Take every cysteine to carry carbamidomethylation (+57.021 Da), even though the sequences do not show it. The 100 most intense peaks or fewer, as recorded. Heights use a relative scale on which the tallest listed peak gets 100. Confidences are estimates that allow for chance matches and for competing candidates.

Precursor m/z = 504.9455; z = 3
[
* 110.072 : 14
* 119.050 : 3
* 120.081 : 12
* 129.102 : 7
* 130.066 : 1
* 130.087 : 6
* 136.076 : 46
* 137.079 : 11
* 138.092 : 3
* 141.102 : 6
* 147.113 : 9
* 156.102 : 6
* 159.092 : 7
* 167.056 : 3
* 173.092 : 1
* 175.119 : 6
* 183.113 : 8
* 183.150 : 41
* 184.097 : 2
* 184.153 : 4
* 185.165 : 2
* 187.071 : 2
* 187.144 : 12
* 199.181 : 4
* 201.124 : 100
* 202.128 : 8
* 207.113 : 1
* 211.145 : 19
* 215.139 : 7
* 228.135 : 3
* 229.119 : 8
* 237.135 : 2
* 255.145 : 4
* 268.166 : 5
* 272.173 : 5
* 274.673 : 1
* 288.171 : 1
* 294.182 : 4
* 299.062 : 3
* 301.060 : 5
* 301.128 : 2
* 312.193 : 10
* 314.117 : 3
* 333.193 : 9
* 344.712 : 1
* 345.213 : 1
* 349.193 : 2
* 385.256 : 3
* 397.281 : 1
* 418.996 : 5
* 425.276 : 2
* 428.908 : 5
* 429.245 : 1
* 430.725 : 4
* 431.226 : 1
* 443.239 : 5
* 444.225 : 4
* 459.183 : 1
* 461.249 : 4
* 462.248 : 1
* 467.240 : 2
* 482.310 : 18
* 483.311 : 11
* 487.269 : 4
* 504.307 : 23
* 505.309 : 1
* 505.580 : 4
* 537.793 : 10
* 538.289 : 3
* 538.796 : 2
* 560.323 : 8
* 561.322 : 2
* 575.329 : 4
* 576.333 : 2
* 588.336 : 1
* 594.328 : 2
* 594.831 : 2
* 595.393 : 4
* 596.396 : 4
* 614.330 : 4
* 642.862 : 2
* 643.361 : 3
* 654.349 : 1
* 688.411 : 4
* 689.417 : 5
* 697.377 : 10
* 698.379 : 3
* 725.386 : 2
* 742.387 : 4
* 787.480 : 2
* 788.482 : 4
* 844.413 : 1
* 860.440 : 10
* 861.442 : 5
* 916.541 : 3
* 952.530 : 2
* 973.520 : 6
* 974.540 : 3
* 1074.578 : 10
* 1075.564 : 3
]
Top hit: DLPLTLYHVQWK (0.99)
Modified residues: none | Elemental formula: C73H109N17O18 | Theoretical neutral mass: 1511.8136 Da | Matched intensity: 67% | Protein: Proline--tRNA ligase (proS, A1B1L0) | Location: 127-138 | Protein's organism: Paracoccus denitrificans | Residues the ladder does not order: D1-L2
Peak identities: 110.072 immonium H, 129.102 y1-H2O+, 130.087 y1-NH3+, 136.076 immonium Y, 137.079 immonium Y isotope, 147.113 y1+, 159.092 immonium W, 183.150 int(LP-CO), 184.153 int(LP-CO) isotope, 187.144 int(LT-CO), 201.124 a2+, 202.128 a2+ isotope, 211.145 int(LP), 215.139 int(LT), 228.135 int(VQ), 229.119 b2+, 237.135 int(HV), 294.182 int(PLT-H2O), 301.128 int(YH), 312.193 int(PLT), 333.193 y2+, 349.193 y5++, 425.276 int(LPLT), 428.908 y10+++, 429.245 y10+++ isotope, 430.725 y6++, 431.226 y6++ isotope, 443.239 y3-H2O+, 444.225 y3-NH3+, 461.249 y3+, 462.248 y3+ isotope, 487.269 y7++, 537.793 y8++, 538.289 y8++ isotope, 538.796 y8++ 2nd isotope, 560.323 y4+, 561.322 y4+ isotope, 588.336 int(PLTLY), 594.328 y9++, 594.831 y9++ isotope, 642.862 y10++, 697.377 y5+, 698.379 y5+ isotope, 860.440 y6+, 861.442 y6+ isotope, 973.520 y7+, 1074.578 y8+

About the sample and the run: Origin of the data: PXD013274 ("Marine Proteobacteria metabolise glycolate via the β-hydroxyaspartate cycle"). Sample origin: Paracoccus denitrificans PD1222. Recorded for this sample: strain: PD1222; material: cells; time: mid-exponential phase; extract: SDS lysate, tryptic peptides (SP3). Cleaved with trypsin. MS instrument: Q Exactive.